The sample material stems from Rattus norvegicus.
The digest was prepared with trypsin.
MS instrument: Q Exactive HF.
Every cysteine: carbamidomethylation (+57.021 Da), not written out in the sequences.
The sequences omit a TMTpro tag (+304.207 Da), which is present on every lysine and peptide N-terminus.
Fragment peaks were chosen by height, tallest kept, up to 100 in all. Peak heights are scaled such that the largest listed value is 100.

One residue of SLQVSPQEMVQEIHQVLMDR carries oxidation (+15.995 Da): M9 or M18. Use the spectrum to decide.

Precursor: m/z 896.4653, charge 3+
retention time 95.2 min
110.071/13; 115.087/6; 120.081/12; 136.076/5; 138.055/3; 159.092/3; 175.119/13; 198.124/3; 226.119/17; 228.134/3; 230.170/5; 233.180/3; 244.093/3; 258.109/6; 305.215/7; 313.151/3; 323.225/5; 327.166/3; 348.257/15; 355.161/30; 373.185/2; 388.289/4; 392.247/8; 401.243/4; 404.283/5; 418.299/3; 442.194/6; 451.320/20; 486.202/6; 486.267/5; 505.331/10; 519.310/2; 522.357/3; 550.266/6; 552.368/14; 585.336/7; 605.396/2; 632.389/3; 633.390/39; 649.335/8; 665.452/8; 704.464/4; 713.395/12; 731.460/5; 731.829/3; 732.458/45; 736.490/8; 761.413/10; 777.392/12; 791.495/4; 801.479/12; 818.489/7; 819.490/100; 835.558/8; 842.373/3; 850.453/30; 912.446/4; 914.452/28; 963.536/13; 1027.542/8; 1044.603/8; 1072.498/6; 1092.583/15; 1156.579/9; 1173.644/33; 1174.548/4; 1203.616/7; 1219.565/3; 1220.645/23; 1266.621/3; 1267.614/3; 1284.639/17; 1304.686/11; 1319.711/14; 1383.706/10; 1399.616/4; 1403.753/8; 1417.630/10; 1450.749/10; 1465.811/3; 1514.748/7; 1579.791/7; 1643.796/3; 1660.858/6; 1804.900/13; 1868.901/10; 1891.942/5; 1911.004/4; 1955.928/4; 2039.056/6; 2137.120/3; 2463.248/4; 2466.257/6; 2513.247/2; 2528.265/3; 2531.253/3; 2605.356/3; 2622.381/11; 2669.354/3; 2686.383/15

The modified site is M18, giving SLQVSPQEMVQEIHQVLM[Oxidation]DR. Modification at M18 explains y6 at 777.392, y7 at 914.452 and y10 at 1284.639; modification at M9 does not.

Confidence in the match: 99%
Marked peaks:
b5 819.490
b4 732.458
b3 633.390
b8 1173.644
internal PQE 355.161
y7-64 850.453
y7 914.452
y10-64 1220.645
y10 1284.639
internal PQ 226.119
y9-64 1092.583
y11-64 1319.711
y8-64 963.536
y1 175.119
y15-64 1804.900
Imm-H 110.071
y6 777.392
y6-64 713.395
b5-18 801.479
b9 1304.686
y12-64 1450.749
b2 505.331
y15 1868.901
y11 1383.706
y9 1156.579
b7 1044.603
y8 1027.542
b10 1403.753
b1 392.247
y5 649.335
y12 1514.748
y13-64 1579.791
whole tag 305.215
y5-64 585.336
b12 1660.858
y4 550.266
internal PQEM 486.202
b15 2039.056
internal QE 258.109
internal SPQE 442.194
y4-64 486.267
y16-64 1891.942
y16 1955.928
a4 704.464
b14 1911.004
a5 791.495
y10-17 1267.614
y13 1643.796
internal QV 228.134
y10-18 1266.621
internal SPQ 313.151
internal PQ-28 198.124
y3-64 373.185
a3 605.396